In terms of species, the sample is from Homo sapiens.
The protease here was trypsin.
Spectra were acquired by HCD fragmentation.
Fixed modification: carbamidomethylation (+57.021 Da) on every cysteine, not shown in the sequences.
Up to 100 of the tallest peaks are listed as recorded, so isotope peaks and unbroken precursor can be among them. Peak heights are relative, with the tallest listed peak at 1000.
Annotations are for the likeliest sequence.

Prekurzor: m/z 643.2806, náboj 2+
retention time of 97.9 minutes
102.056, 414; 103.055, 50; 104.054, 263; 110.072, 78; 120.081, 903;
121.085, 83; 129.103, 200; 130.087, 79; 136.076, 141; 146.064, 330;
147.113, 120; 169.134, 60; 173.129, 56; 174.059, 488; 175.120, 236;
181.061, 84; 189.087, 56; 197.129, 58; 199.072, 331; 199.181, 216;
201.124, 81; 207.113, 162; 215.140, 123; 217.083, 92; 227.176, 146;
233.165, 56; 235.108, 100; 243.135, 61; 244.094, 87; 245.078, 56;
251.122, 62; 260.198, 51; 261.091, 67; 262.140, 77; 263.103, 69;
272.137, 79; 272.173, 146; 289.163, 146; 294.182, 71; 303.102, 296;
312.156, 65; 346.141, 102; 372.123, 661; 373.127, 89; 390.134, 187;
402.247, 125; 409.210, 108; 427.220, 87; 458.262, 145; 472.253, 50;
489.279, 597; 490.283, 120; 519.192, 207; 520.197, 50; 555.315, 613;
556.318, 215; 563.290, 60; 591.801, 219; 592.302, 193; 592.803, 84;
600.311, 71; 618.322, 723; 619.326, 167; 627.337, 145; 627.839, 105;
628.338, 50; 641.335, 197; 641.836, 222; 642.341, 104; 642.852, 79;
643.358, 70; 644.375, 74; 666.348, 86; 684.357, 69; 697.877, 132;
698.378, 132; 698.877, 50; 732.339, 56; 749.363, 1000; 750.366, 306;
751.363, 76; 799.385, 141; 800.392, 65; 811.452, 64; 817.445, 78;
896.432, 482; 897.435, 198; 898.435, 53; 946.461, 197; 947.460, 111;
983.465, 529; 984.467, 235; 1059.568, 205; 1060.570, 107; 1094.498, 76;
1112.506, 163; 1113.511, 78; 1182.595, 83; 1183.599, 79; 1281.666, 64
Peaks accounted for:
175.120,y1
289.163,y2
402.247,y3
489.279,y4
618.322,y5
749.363,y6
896.432,y7
983.465,y8
1112.506,y9
174.059,b1
303.102,b2
390.134,b3
272.137,y2-NH3
472.253,y4-NH3
600.311,y5-H2O
732.339,y6-NH3
1094.498,y9-H2O
372.123,b3-H2O
519.192,b4-H2O
146.064,a1
173.129,int. SL-CO
189.087,int. ES-CO
199.072,int. ES-H2O
201.124,int. SL
207.113,int. SF-CO
217.083,int. ES
235.108,int. SF
261.091,int. ME
102.056,E immonium
104.054,M immonium
120.081,F immonium
121.085,F immonium+i
373.127,b3-H2O+i
490.283,y4+i
520.197,b4-H2O+i
619.326,y5+i
750.366,y6+i
751.363,y6+2i
897.435,y7+i
898.435,y7+2i
984.467,y8+i
1113.511,y9+i
Likeliest peptide: [Acetyl]-MESFMESLNR
Assignment confidence: high
Other contenders: n/a
Modifications: acetylation on the N-terminus; Chemical formula: C53H84N14O19S2; Calculated monoisotopic mass: 1284.5479 Da; Mass error: -0.9 ppm; Explained intensity: 61%; Backbone bonds with an ion: 9 of 9; Organism: Homo sapiens; Observed mass: 1284.547 Da; Residues whose order the peaks leave open: none